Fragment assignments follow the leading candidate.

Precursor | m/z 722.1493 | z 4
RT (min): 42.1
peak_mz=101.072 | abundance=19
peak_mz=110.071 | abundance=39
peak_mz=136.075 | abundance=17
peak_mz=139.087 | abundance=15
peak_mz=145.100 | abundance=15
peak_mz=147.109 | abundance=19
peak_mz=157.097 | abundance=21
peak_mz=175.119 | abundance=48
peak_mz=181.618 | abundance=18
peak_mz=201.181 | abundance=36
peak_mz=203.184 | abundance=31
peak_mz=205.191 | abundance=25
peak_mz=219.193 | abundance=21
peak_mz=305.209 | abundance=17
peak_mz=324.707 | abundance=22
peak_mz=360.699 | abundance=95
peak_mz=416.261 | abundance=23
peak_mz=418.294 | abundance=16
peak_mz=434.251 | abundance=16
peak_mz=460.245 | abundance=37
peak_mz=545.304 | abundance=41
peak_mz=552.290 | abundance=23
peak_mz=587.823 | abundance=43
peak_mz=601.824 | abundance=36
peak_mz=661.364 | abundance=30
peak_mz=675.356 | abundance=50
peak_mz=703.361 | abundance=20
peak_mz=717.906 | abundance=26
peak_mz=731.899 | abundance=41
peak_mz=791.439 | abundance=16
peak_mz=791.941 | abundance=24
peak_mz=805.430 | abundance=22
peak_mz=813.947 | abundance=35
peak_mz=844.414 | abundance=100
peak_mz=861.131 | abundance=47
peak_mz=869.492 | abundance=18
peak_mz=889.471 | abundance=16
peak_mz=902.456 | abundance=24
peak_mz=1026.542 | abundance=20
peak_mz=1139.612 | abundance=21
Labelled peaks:
immonium Q 101.072
y1 175.119
b3^2+ 360.699
y3 416.261
b5^2+ 460.245
y4 545.304
b7^2+ 552.290
b8^2+ 601.824
b9^2+ 675.356
b3-NH3 703.361
b10^2+ 731.899
b4 791.439
b11^2+ 805.430
y7 844.414
b5-NH3 902.456
Candidates, best first:
#1 (itraq8)-RSD(cam)AQPSVFLFK(itraq8)PSDEQLR (70%)
#2 another sequence or form (30%)
Observed mass: 2884.568 Da

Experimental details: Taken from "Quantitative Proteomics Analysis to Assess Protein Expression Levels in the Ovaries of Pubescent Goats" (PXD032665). The sample comes from Capra hircus. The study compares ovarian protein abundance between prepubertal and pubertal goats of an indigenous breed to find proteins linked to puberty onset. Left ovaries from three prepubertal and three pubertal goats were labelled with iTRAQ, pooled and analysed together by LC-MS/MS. Conditions of this sample: strain: Anhui white goat; material: ovary; itraq mix: prepubertal and pubertal ovaries. Digestion: trypsin. The mass spectrometer was Q Exactive HF.